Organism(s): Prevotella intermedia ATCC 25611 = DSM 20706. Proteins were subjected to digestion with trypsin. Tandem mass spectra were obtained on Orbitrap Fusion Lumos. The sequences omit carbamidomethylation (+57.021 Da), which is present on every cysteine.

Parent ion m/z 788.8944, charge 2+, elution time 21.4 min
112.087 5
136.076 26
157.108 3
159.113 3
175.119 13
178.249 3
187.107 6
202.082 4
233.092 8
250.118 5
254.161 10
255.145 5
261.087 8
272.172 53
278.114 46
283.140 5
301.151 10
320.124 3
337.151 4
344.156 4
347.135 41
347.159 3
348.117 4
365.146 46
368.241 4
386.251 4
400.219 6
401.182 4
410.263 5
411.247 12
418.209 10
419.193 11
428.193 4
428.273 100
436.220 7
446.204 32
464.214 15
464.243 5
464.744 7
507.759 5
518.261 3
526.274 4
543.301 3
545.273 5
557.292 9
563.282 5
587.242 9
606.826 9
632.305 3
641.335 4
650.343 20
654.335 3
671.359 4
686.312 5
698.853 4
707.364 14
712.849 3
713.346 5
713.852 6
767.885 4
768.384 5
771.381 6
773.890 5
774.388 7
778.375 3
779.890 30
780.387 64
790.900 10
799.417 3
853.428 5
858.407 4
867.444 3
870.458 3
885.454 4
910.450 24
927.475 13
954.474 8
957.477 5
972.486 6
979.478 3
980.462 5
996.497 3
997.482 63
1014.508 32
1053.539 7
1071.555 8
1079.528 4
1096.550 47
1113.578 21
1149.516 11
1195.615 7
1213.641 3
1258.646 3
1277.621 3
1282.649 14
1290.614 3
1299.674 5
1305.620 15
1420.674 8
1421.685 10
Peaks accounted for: 175.119 = y(1), 272.172 = y(2), 428.273 = y(3), 543.301 = y(4), 671.359 = y(5), 799.417 = y(6), 870.458 = y(7), 927.475 = y(8), 464.243 = y(8)²⁺, 1014.508 = y(9), 507.759 = y(9)²⁺, 1113.578 = y(10), 557.292 = y(10)²⁺, 606.826 = y(11)²⁺, 1299.674 = y(12), 650.343 = y(12)²⁺, 707.364 = y(13)²⁺, 278.114 = b(2), 365.146 = b(3), 464.214 = b(4), 563.282 = b(5), 778.375 = b(8), 1149.516 = b(11), 1305.620 = b(12), 157.108 = y(1)-H2O, 254.161 = y(2)-H2O, 255.145 = y(2)-NH3, 410.263 = y(3)-H2O, 411.247 = y(3)-NH3, 526.274 = y(4)-NH3, 654.335 = y(5)-NH3, 853.428 = y(7)-NH3, 910.450 = y(8)-NH3, 996.497 = y(9)-H2O, 997.482 = y(9)-NH3, 1096.550 = y(10)-NH3, 1195.615 = y(11)-NH3, 1282.649 = y(12)-NH3, 641.335 = y(12)-H2O²⁺, 698.853 = y(13)-NH3²⁺, 261.087 = b(2)-NH3, 347.135 = b(3)-H2O, 348.117 = b(3)-NH3, 446.204 = b(4)-H2O, 545.273 = b(5)-H2O, 632.305 = b(6)-H2O, 250.118 = a(2), 337.151 = a(3), 436.220 = a(4), 1277.621 = a(12), 779.890 = p-H2O²⁺, 780.387 = p-NH3²⁺, 159.113 = internal-SV-CO, 187.107 = internal-SV, 202.082 = internal-NS, 283.140 = internal-NSV-H2O, 301.151 = internal-NSV, 344.156 = internal-SGAQ, 400.219 = internal-NSVV, 112.087 = immonium R-NH3, 136.076 = immonium Y
Best candidate: YNSVVSGAQQDRPR
Match probability: 99%
PTMs: none | Mass error: -0.7 ppm | Measured neutral mass: 1575.774 Da